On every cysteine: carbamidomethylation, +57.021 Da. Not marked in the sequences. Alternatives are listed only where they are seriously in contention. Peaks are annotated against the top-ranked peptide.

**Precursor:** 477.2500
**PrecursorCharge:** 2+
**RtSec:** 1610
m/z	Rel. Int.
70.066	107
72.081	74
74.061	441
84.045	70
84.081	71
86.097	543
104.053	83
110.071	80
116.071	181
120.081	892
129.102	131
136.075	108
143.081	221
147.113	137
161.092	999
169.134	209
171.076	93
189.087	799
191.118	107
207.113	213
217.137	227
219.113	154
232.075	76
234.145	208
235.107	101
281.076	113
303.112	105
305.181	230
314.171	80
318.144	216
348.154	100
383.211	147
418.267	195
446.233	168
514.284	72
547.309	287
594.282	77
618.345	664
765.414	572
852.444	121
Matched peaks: a1 74.061; E-H2O immonium 84.045; K-NH3 immonium 84.081; L/I immonium 86.097; F immonium 120.081; y1-H2O 129.102; y1 147.113; a2 161.092; b2-H2O 171.076; b2 189.087; internal FA-CO 191.118; internal SF-CO 207.113; internal FA 219.113; y2 234.145; internal SF 235.107; y3 305.181; internal AEL 314.171; b3-H2O 318.144; internal FAE 348.154; y7++ 383.211; y4 418.267; y5 547.309; y6 618.345; y7 765.414; y8 852.444
Proposed peptide: TSFAELASK
How sure: 99%
Chemical formula: C42H68N10O15
Calculated monoisotopic mass: 952.4866 Da
Precursor mass error: -1.2 ppm
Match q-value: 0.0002
Taxon: Psylliodes chrysocephalus
Residues the ladder does not order: none

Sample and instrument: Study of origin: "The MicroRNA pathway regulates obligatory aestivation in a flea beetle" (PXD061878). Sample origin: Psylliodes chrysocephalus. Recorded for this sample: material: whole body, adult females (pool of 4). Digestion enzyme: trypsin. The peptide ions were fragmented by HCD; the mass spectrometer was Q Exactive.